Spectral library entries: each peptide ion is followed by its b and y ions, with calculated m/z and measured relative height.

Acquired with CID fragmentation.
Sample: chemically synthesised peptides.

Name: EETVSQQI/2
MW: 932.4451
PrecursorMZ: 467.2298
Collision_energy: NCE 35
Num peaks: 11
259.092 11 b2
260.160 26 y2
360.140 23 b3
388.219 100 y3
459.209 70 b4
475.251 55 y4
546.241 36 b5
674.299 13 b6
675.367 23 y6
802.358 11 b7
804.410 2 y7

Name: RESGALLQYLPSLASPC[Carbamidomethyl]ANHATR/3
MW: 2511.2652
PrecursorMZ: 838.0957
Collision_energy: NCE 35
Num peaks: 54
276.167 1 y2
307.666 1 b6^2+
347.204 3 y3
364.208 7 b7^2+
415.190 2 y7^2+
428.238 5 b8^2+
430.204 1 b4
463.717 19 y8^2+
484.263 5 y4
501.242 7 b5
507.233 17 y9^2+
509.769 31 b9^2+
542.751 7 y10^2+
566.311 15 b10^2+
598.306 7 y5
599.293 10 y11^2+
614.326 22 b6
642.809 3 y12^2+
658.354 7 b12^2+
669.343 7 y6
691.336 83 y13^2+
714.896 4 b13^2+
727.410 23 b7
747.878 8 y14^2+
750.414 17 b14^2+
793.930 15 b15^2+
829.373 17 y7
842.457 2 b16^2+
855.468 41 b8
893.439 7 y16^2+
922.472 2 b17^2+
926.426 98 y8
949.981 2 y17^2+
957.991 3 b18^2+
1006.523 3 y18^2+
1013.458 59 y9
1015.012 6 b19^2+
1018.532 50 b9
1070.552 5 y20^2+
1083.542 9 b20^2+
1084.495 51 y10
1114.068 3 y21^2+
1119.060 7 b21^2+
1131.616 100 b10
1169.584 9 b22^2+
1178.589 4 y22^2+
1197.579 7 y11
1284.611 7 y12
1315.700 5 b12
1381.664 65 y13
1428.785 2 b13
1494.748 2 y14
1499.822 6 b14
1586.854 7 b15

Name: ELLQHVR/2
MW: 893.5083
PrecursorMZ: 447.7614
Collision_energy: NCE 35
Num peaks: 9
175.119 40 y1
243.134 40 b2
274.187 40 y2
326.698 100 y5^2+
383.240 40 y6^2+
411.246 100 y3
539.305 80 y4
652.389 80 y5
720.404 20 b6

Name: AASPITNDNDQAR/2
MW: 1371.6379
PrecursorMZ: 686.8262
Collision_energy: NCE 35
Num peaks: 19
374.215 3 y3
440.250 4 b5
489.242 3 y4
523.747 3 y9^2+
541.298 3 b6
572.273 100 y10^2+
603.284 3 y5
615.789 30 y11^2+
651.308 5 y12^2+
655.341 3 b7
718.311 6 y6
770.368 2 b8
832.354 8 y7
884.411 2 b9
933.402 18 y8
999.438 3 b10
1046.486 1 y9
1127.496 1 b11
1143.539 4 y10

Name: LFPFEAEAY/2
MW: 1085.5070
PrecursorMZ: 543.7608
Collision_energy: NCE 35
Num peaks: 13
182.081 46 y1
253.118 25 y2
261.160 9 b2
358.213 1 b3
382.161 30 y3
453.198 100 y4
505.281 10 b4
582.241 11 y5
634.324 64 b5
705.361 73 b6
826.362 16 y7
834.403 50 b7
905.440 88 b8

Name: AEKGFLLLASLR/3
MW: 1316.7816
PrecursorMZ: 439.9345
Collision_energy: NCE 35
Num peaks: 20
175.119 1 y1
201.087 2 b2
223.640 3 y4^2+
280.182 46 y5^2+
288.203 6 y2
323.682 4 b6^2+
329.182 6 b3
336.724 12 y6^2+
375.235 41 y3
380.224 46 b7^2+
393.266 2 y7^2+
446.272 100 y4
472.284 39 b9^2+
515.800 4 b10^2+
533.272 2 b5
559.356 52 y5
646.356 21 b6
672.440 5 y6
759.440 49 b7
872.524 3 b8

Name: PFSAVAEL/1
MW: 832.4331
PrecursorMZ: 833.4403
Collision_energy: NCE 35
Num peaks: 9
245.128 3 b2
332.182 10 y3
403.198 26 b4
431.250 5 y4
502.287 53 y5
573.303 51 b6
589.319 10 y6
702.346 100 b7
736.388 2 y7

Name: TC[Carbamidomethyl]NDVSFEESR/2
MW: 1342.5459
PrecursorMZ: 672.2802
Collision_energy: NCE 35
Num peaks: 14
262.086 7 b2
377.672 2 y6^2+
391.194 7 y3
491.155 5 b4
520.236 12 y4
590.224 30 b5
621.756 3 y10^2+
667.305 4 y5
754.337 100 y6
824.324 2 b7
853.405 14 y7
953.367 2 b8
968.432 3 y8
1082.410 15 b9

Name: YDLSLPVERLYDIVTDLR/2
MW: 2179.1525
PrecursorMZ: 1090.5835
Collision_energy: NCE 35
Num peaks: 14
632.356 5 y10^2+
716.430 51 y6
794.938 2 y13^2+
831.457 2 y7
894.996 2 y15^2+
951.538 100 y16^2+
1073.563 3 b9
1107.604 3 y9
1186.647 15 b10
1263.706 1 y10
1349.710 1 b11
1464.737 49 b12
1676.889 1 b14
1892.964 28 b16

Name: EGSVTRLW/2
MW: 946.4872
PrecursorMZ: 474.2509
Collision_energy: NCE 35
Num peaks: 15
187.071 4 b2
205.097 64 y1
274.103 3 b3
288.169 11 y4^2+
318.181 27 y2
337.703 12 y5^2+
372.206 8 b7^2+
373.172 6 b4
381.219 8 y6^2+
409.730 1 y7^2+
575.330 100 y4
630.321 4 b6
674.398 8 y5
743.405 18 b7
761.430 5 y6

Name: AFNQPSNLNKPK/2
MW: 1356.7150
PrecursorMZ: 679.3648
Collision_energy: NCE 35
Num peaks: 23
219.113 2 b2
244.166 7 y2
333.156 5 b3
372.261 3 y3
449.261 1 y8^2+
461.214 9 b4
486.303 4 y4
513.291 2 y9^2+
557.786 2 b10^2+
570.312 25 y10^2+
599.388 4 y5
606.312 19 b11^2+
643.846 8 y11^2+
645.299 1 b6
713.430 3 y6
759.342 1 b7
800.462 6 y7
872.426 7 b8
897.515 100 y8
986.469 3 b9
1025.574 4 y9
1114.564 8 b10
1139.617 4 y10